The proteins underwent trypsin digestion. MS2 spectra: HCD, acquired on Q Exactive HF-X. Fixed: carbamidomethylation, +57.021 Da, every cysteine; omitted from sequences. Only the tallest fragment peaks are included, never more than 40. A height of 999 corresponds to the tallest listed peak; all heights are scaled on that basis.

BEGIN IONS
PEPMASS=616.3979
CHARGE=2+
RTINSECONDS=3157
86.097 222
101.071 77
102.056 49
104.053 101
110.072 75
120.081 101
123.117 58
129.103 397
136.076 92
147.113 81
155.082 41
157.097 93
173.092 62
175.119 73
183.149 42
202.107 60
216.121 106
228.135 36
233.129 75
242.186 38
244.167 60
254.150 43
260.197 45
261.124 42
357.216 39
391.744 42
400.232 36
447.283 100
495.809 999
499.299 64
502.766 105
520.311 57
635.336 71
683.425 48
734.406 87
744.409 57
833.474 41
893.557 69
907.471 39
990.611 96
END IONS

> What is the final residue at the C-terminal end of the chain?
Arginine, i.e. R.

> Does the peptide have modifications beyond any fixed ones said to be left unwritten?
No modification to report.

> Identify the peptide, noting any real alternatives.
LKPPLAIVAPGR [98%]

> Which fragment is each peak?
  495.809 y10++
  86.097 immonium L/I
  447.283 y9++
  990.611 y10
  175.119 y1
  893.557 y9
  499.299 y5
  683.425 y7
  155.082 int. PG
  242.186 b2
  400.232 y4
Likely interfering peptide: EALM(+15.99)TTVHAMTATQMVVDGTSKK, charge 4, m/z 617.31; its peaks: y1 147.113, y5 520.311, y6 635.336, y7 734.406, y8 833.474